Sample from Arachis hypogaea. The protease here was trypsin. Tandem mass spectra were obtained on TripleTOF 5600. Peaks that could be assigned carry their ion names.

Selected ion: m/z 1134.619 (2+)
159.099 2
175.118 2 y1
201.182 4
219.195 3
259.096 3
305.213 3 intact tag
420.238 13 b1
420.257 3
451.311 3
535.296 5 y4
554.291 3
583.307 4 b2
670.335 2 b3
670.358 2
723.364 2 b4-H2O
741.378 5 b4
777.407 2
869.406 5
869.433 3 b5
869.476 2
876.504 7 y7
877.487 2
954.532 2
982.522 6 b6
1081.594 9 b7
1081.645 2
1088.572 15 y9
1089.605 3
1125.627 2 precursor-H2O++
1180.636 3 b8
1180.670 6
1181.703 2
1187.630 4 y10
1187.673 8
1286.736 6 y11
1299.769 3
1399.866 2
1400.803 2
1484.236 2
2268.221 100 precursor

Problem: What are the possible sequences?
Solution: [iTRAQ8plex]-DYSAQLVVPDVLEFVNR, firm, 99%

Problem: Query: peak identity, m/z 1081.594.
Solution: The annotation at m/z 1081.594 is b7, which stands for the first 7 residues (DYSAQLV), charge 1+.

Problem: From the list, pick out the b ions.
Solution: b1, b2, b3, b4, b5, b6, b7 and b8.

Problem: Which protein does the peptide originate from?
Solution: Putative L-cysteine desulfhydrase (Ahy_B09g096234, A0A444XJB6), residues 309 to 325; the same sequence is also encoded elsewhere (other genes: 1).

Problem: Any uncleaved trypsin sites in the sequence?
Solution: No, none.